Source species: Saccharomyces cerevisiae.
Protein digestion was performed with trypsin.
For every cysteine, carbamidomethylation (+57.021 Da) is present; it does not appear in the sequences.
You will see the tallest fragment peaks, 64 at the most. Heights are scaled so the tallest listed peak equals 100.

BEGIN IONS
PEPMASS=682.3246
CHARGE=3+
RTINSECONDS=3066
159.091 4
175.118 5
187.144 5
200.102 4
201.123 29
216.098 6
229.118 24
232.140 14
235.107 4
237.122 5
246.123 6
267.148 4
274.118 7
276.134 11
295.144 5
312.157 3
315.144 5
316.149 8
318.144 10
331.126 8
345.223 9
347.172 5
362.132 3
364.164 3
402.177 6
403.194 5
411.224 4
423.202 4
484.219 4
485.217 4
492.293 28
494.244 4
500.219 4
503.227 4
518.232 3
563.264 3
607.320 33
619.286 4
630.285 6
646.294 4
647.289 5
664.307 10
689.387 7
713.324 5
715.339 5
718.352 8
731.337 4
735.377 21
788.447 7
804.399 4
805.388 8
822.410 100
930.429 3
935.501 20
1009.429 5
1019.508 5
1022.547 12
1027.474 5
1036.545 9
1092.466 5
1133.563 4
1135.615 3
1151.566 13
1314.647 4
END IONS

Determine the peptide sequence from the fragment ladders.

Precursor neutral mass is 2043.952 Da (m/z 682.3246, charge state 3+).

y series (read from the C-terminus; start 19.018, water plus a proton):
y1 175.118: +156.100 = R
y2 232.140: +57.022 = G
y3 345.223: +113.083 = L/I
y4 492.293: +147.070 = F
y5 607.320: +115.027 = D
y6 735.377: +128.057 = Q
y7 822.410: +87.033 = S
y8 935.501: +113.091 = L/I
y9 1036.545: +101.044 = T
y10 1151.566: +115.021 = D
y11 1314.647: +163.081 = Y
MH+ - last y ion: 730.31 = a gap, left open

b ladder, read from the N-terminal end, beginning with a proton (1.007):
b2 229.118: +228.111 = a gap, perhaps D + L/I, or E + V, or M + P
b3 316.149: +87.031 = S
b5 630.285: +314.136 = a gap, perhaps Q + W
b6 731.337: +101.052 = T
b8 1009.429: +278.092 = a gap, perhaps D + Y, or F + M, or M + M(+15.99)

What the steps support is <228.111>S<314.136>TYDTLSQDFLGR; they leave the rest open. L = Leu or Ile.

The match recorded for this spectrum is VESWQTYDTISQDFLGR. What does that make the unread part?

228.111: VE, 228.111 by calculation
314.136: WQ, 314.138 by calculation
Its calculated mass is 2043.954 Da, and the precursor gives 2043.952.

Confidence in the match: very strong
Peaks accounted for: 159.091 (imm(W)); 175.118 (y1); 201.123 (a2); 216.098 (int. SQ); 229.118 (b2); 232.140 (y2); 246.123 (int. SW-CO); 274.118 (int. SW); 315.144 (int. WQ); 316.149 (b3); 331.126 (int. SQD); 345.223 (y3); 402.177 (int. SWQ); 403.194 (y7-NH3^2); 484.219 (b4-H2O); 492.293 (y4); 503.227 (int. SWQT); 607.320 (y5); 630.285 (b5); 713.324 (b6-H2O); 718.352 (y6-NH3); 731.337 (b6); 735.377 (y6); 804.399 (y7-H2O); 805.388 (y7-NH3); 822.410 (y7); 935.501 (y8); 1009.429 (b8); 1019.508 (y9-NH3); 1036.545 (y9); 1092.466 (b9-H2O); 1133.563 (y10-H2O); 1151.566 (y10); 1314.647 (y11)